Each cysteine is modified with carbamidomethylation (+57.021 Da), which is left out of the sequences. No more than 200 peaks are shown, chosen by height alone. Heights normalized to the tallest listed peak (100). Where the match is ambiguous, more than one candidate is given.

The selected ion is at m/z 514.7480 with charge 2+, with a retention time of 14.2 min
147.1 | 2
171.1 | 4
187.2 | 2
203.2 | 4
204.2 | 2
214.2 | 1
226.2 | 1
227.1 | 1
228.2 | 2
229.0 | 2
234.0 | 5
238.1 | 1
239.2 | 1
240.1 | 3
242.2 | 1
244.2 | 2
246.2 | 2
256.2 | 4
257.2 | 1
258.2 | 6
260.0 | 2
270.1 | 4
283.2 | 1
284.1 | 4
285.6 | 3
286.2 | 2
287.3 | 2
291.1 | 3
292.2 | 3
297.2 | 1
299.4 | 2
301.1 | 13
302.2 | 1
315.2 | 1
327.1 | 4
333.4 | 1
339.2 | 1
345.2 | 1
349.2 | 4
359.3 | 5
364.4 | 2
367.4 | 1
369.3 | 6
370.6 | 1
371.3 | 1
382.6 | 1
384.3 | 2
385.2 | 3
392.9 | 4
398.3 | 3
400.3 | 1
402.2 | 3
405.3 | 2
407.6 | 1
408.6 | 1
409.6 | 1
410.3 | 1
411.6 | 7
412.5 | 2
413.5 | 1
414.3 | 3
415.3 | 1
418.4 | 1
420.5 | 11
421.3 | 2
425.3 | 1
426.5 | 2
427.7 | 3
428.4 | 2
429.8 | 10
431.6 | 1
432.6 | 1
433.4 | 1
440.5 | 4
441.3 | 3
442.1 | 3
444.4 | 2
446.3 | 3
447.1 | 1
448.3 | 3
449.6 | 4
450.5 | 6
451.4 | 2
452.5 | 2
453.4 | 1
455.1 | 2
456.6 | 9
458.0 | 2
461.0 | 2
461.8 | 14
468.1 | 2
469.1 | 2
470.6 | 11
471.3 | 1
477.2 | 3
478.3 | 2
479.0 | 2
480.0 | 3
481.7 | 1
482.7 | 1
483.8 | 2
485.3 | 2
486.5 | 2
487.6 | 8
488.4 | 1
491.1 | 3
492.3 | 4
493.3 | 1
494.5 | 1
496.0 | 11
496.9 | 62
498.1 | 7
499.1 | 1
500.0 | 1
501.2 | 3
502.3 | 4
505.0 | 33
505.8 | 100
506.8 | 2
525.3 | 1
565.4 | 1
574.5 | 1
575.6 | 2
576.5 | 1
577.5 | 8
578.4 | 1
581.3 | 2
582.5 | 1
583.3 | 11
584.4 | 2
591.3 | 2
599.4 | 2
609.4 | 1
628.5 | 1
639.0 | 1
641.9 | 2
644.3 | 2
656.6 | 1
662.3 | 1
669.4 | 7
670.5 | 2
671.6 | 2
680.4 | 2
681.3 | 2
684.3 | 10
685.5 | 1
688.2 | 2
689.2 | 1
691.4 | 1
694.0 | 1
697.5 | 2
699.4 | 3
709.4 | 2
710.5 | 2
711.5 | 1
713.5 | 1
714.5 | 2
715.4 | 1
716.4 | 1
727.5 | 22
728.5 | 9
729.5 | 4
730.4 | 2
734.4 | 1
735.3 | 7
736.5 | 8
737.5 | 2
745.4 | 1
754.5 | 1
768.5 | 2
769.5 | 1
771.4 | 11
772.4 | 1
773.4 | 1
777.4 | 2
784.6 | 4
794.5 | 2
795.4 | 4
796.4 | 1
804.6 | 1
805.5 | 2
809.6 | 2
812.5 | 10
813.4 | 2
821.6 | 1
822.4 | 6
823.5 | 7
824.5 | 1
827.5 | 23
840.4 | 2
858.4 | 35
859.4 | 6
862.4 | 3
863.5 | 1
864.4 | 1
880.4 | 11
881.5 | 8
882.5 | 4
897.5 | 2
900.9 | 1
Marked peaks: 147.1 [y1], 349.2 [y3], 583.3 [y5], 684.3 [y6], 771.4 [y7], 858.4 [y8], 429.8 [y8^2], 171.1 [b2], 258.2 [b3], 446.3 [b5], 795.4 [b8], 402.2 [y4-H2O], 240.1 [b3-H2O], 591.3 [b6-H2O], 505.8 [precursor-H2O^2], 447.1 [b5 M+1], 584.4 [y5 M+1], 685.5 [y6 M+1], 772.4 [y7 M+1], 796.4 [b8 M+1], 859.4 [y8 M+1]
Rank 1: GLSSTYADSK
P(correct): 99%
Mods: none
Chemical formula: C43H69N11O18
Theoretical neutral mass: 1027.4822 Da
Precursor error: -0.7 ppm
Bond coverage: 7 of 9
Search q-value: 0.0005
Protein: Uncharacterized lipoprotein YcdA (ycdA, O34538)
Protein positions: 222-231
Protein's organism: Bacillus subtilis
Observed mass: 1027.481 Da
Specificity: one end was not made by the enzyme

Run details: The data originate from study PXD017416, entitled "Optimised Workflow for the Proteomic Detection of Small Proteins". The origin of the sample is Bacillus subtilis subsp. subtilis str. 168. The sample: strain: 168 trp+; material: cells (intracellular proteins); extract: Lys-C digest; method: LTQ Orbitrap Elite, CID. Ion dissociation was performed by CID. Expect fragment mass errors of up to 0.5 m/z.